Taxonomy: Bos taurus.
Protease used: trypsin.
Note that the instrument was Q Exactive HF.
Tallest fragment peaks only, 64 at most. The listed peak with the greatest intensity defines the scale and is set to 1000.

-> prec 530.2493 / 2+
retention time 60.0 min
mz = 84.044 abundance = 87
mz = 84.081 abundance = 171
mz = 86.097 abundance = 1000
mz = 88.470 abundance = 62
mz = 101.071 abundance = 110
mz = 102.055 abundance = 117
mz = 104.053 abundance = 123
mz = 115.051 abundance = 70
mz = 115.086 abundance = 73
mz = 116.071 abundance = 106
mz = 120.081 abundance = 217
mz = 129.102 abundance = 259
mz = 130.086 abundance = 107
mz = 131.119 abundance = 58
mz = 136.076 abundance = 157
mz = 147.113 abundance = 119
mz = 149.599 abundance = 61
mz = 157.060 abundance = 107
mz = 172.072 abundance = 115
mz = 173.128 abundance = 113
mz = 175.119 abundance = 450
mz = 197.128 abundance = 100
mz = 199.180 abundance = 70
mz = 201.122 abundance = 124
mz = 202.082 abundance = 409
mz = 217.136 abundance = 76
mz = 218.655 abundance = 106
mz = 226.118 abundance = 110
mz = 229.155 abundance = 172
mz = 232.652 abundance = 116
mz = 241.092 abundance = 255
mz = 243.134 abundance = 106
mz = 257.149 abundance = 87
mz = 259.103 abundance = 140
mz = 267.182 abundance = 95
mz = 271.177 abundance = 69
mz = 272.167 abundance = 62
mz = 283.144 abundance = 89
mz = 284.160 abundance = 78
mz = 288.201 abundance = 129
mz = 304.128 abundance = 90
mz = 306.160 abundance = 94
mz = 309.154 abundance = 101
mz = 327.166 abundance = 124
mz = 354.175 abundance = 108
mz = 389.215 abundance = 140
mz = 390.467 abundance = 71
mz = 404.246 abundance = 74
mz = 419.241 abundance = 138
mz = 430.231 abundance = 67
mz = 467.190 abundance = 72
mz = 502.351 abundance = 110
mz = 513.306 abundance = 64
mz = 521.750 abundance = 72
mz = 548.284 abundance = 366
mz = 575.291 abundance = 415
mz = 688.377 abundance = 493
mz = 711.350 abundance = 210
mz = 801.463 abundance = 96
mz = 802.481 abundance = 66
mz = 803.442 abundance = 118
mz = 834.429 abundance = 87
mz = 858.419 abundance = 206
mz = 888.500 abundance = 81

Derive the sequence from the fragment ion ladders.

Neutral precursor mass: 1058.484 Da, from m/z 530.2493 at charge 2+.

For the y series, read from the C-terminus and start from water plus a proton (19.018):
y1 175.119: +156.101 = R
y2 306.160: +131.041 = M
y3 419.241: +113.081 = L/I
y4 548.284: +129.043 = E
y5 711.350: +163.066 = Y
y6 858.419: +147.069 = F
The gap from the last y ion to the whole peptide (MH+) is 201.07, which corresponds to a mass that would fit N + S

That gives <gap 201.07>FYELMR; these steps do not settle the rest. Mass does not tell L from I, so L stands for either.

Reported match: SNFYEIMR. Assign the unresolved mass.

201.07: SN, 201.075 by calculation
The peptide's calculated mass is 1058.486 Da.

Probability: 99%
Peak identities: E-H2O immonium (84.044); L/I immonium (86.097); E immonium (102.055); M immonium (104.053); F immonium (120.081); Y immonium (136.076); y1 (175.119); b2 (202.082); y2 (306.160); y3 (419.241); y4 (548.284); y5 (711.350); y6 (858.419)